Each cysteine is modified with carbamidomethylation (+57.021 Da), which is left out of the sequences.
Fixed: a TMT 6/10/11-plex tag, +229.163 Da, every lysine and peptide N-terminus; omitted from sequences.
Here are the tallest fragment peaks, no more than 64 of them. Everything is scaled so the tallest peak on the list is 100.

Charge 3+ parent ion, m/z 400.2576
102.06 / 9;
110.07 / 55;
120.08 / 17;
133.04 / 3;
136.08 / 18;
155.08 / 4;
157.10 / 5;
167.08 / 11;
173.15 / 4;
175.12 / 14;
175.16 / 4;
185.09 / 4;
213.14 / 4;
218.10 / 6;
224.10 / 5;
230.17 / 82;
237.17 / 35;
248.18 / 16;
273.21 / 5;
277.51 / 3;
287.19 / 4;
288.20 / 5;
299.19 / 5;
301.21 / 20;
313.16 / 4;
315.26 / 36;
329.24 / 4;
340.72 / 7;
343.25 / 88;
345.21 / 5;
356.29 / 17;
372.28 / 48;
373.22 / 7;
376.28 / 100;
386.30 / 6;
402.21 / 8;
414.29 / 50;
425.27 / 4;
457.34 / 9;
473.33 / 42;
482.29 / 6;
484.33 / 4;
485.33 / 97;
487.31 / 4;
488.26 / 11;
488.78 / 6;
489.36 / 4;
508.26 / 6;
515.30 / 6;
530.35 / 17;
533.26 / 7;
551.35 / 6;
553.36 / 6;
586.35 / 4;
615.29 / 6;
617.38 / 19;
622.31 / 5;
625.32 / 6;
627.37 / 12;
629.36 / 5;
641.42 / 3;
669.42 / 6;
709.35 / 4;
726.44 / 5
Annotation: 376.28 (y1), 485.33 (b3), 230.17 (tag ion), 414.29 (b2), 473.33 (y2), 237.17 (y2²⁺), 301.21 (b1), 617.38 (y4), 530.35 (y3), 457.34 (a3), 669.42 (b5), 273.21 (a1), 726.44 (b6), 641.42 (a5)
Peptide: ALAPSGPK (very high, 99%)
Formula: C49[13C]8H97N11[15N]2O14
Cleavages seen: 7 of 7
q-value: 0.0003
Protein: Xaa-Pro dipeptidase (Pepd, Q5I0D7)
Protein positions: 485-492
Precursor neutral mass: 1197.751 Da

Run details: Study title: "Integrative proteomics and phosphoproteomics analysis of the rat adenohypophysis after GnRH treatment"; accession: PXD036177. The sample material stems from Rattus norvegicus. Sample conditions: material: adenohypophysis; multiplexed conditions: negative control and GnRH (gonadorelin) treated. Protease for the digest: trypsin. Spectra from Q Exactive HF, fragmentation method HCD.